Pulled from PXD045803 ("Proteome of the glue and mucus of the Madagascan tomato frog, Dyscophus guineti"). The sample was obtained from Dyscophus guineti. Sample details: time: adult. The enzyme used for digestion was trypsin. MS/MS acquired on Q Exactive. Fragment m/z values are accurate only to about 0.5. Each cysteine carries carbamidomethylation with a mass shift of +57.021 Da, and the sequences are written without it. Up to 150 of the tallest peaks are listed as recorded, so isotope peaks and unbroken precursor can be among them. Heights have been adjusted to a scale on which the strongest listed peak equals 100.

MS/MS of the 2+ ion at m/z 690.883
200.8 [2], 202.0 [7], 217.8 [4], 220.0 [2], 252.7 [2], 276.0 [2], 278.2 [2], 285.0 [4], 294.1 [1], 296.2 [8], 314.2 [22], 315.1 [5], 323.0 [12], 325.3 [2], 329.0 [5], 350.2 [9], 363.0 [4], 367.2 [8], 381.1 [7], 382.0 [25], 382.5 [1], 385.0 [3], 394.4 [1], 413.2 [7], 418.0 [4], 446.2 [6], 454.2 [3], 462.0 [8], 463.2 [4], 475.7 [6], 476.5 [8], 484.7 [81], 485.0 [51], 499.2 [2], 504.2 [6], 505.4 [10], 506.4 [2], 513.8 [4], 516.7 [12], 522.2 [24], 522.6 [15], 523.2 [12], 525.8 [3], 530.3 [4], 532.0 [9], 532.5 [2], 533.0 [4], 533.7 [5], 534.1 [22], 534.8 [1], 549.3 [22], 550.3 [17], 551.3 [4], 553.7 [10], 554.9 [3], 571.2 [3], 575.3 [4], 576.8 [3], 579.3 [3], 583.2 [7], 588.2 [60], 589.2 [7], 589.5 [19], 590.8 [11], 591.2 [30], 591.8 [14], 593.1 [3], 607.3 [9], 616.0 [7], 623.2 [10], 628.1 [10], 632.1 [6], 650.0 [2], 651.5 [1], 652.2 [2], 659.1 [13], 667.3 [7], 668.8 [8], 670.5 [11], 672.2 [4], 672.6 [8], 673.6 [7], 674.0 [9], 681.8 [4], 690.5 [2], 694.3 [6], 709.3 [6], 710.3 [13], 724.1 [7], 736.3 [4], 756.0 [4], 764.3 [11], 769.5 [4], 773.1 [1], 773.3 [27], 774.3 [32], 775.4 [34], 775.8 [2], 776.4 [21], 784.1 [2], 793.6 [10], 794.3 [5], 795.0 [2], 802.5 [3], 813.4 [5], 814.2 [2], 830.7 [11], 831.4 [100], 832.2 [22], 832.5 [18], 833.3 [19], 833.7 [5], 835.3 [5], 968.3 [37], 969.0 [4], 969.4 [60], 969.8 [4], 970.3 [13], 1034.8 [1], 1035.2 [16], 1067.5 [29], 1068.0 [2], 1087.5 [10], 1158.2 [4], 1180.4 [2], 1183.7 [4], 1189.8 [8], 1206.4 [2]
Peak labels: b3-H2O at 296.2 | b3 at 314.2 | b4 at 413.2 | y10++ at 484.7 | y11++ at 534.1 | b5 at 550.3 | b5 iso1 at 551.3 | y6-NH3 at 571.2 | a6 at 579.3 | y6 at 588.2 | y6 iso1 at 589.2 | y12++ at 590.8 | b6 at 607.3 | b7 at 694.3 | y8 at 774.3 | b8-H2O at 775.4 | y9-H2O at 813.4 | y9-H2O iso1 at 814.2 | y9 at 831.4 | y10 at 968.3 | y11 at 1067.5 | b12-H2O at 1087.5
Interpretation: SIIVHGSVPSGATR
Posterior probability: 0.99
Theoretical neutral mass: 1379.7521 Da
Bonds covered: 7 of 13
Neutral mass: 1379.751 Da